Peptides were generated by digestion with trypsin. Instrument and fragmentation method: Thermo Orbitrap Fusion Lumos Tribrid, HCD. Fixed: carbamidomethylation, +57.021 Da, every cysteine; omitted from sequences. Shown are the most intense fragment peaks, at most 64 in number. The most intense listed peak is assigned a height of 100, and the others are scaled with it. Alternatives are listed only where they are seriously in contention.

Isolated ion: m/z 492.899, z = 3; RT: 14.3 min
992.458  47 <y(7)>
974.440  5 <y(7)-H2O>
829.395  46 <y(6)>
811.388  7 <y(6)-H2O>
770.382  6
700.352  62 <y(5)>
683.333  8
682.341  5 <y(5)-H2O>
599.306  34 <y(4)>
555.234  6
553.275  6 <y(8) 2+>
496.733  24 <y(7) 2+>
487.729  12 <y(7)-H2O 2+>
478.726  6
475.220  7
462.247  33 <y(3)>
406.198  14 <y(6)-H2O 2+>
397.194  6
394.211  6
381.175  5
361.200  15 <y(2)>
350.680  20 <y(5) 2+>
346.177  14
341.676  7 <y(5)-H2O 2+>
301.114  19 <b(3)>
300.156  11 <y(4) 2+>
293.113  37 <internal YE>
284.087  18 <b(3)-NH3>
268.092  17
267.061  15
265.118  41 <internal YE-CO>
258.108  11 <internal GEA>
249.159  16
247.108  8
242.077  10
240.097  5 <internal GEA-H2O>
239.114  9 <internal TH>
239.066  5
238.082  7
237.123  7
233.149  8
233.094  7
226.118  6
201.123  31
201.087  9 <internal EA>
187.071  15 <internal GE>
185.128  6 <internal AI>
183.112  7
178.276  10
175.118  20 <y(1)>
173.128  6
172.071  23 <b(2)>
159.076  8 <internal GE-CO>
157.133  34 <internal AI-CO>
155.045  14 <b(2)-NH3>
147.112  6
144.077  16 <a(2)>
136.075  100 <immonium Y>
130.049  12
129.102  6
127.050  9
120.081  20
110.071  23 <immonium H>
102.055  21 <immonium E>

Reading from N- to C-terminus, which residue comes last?
Arginine, symbol R.

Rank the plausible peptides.
1. NGEAIYETHTWR	near certain